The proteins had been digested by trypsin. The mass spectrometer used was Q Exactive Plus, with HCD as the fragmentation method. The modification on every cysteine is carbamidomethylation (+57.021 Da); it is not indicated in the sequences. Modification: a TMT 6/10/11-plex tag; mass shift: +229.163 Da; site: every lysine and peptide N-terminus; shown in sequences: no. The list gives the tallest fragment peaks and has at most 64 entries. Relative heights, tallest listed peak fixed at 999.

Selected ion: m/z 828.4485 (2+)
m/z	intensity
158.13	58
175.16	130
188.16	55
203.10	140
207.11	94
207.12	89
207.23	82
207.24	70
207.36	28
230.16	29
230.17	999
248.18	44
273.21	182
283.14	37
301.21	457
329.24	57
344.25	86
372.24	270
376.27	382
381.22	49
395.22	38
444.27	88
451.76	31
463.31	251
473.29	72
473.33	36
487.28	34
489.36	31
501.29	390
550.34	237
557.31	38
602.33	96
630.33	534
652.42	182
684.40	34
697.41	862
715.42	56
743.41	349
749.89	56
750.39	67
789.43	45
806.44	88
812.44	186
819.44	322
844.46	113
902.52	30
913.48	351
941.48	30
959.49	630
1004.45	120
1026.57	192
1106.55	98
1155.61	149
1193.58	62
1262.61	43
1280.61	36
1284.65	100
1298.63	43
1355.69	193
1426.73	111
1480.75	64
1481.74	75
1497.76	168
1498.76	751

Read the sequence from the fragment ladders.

The precursor ion at m/z 828.4485 carries charge 2+, so its neutral mass is 1654.882 Da.

y ladder, read from the C-terminal end, beginning with water plus a proton (19.018):
y1 376.27: +357.25 = K(+229.16)
y2 463.31: +87.04 = S
y3 550.34: +87.03 = S
y4 697.41: +147.07 = F
y5 812.44: +115.03 = D
y6 913.48: +101.04 = T
y7 1026.57: +113.09 = L/I
y8 1155.61: +129.04 = E
y9 1284.65: +129.04 = E
y10 1355.69: +71.04 = A
The last y ion falls 300.20 short of MH+, which corresponds to A with the terminal +229.16

The b series goes from the N-terminus, and its starting value is a proton (1.007):
b1 301.21: +300.20 = A with the terminal +229.16
b2 372.24: +71.03 = A
b3 501.29: +129.05 = E
b4 630.33: +129.04 = E
b5 743.41: +113.08 = L/I
b6 844.46: +101.05 = T
b7 959.49: +115.03 = D
b8 1106.55: +147.06 = F
b9 1193.58: +87.03 = S
b10 1280.61: +87.03 = S
Gap from the last b ion to MH+ - H2O: 357.27 = K(+229.16)

The matched sequence, AAEEITDFSSK, has a theoretical mass of 1654.882 Da. These steps cannot tell L from I.

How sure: high
Peaks accounted for:
tag ion: 230.17
y_4: 697.41
b_7: 959.49
b_4: 630.33
b_1: 301.21
b_3: 501.29
y_1: 376.27
y_6: 913.48
b_5: 743.41
precursor-H2O^2+: 819.44
b_2: 372.24
y_2: 463.31
y_3: 550.34
y_10: 1355.69
y_7: 1026.57
y_5: 812.44
a_1: 273.21
y_8: 1155.61
b_6: 844.46
y_9: 1284.65
b_8: 1106.55
a_4: 602.33
a_2: 344.25
a_3: 473.29
b_9: 1193.58
a_5: 715.42
b_10-H2O: 1262.61
b_10: 1280.61
b_7-H2O: 941.48